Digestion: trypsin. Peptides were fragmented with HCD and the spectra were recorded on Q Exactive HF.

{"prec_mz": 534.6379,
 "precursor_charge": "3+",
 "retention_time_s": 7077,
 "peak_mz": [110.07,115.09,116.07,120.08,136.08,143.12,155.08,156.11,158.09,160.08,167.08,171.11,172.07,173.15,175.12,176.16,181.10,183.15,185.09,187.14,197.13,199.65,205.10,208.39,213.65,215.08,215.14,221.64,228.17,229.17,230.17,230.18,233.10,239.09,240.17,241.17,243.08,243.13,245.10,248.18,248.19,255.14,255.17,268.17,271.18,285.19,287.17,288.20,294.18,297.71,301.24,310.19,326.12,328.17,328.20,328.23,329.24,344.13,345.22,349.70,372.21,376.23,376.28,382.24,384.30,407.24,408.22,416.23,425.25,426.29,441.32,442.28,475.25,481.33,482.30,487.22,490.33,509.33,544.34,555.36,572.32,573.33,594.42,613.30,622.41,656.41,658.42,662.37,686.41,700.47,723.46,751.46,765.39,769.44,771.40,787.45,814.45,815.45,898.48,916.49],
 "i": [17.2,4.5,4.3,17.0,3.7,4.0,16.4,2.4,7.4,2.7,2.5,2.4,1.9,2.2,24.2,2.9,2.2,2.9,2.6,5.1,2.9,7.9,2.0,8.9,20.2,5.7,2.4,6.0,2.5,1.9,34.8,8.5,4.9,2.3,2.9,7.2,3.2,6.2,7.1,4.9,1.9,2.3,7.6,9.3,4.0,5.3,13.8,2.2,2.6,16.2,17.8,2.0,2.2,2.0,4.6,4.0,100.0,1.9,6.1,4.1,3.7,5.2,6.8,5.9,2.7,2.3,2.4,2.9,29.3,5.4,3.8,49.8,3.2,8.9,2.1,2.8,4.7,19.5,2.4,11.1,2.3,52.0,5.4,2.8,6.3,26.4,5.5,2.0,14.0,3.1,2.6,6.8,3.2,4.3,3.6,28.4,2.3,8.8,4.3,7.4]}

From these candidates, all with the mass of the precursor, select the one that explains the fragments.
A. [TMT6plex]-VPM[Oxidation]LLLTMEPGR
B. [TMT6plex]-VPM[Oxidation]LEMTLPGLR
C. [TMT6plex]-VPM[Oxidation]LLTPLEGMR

(B)
Matches among the b and y ions: 6 for A, 14 for B and 6 for C.

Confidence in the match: confident
Explained peaks: int(GL-28) at 143.12; int(PG) at 155.08; y1-17 at 158.09; int(GL) at 171.11; y1 at 175.12; int(TL-28) at 187.14; int(TL-18) at 197.13; int(MT-28) at 205.10; int(MT-18) at 215.08; int(TL) at 215.14; y4^2 at 221.64; tag ion at 230.17; int(MT) at 233.10; int(LE) at 243.13; int(PM[Oxidation]) at 245.10; int(LPG) at 268.17; y2-17 at 271.18; y2 at 288.20; a1 at 301.24; y3-17 at 328.20; b1 at 329.24; y3 at 345.22; y4-17 at 425.25; b2 at 426.29; y4 at 442.28; int(PM[Oxidation]LE) at 487.22; b3-64 at 509.33; y5 at 555.36; b3 at 573.33; b4-64 at 622.41; y6 at 656.41; a4 at 658.42; b4 at 686.41; b5-64 at 751.46; y7-18 at 769.44; y7 at 787.45; b5 at 815.45; y8-18 at 898.48; y8 at 916.49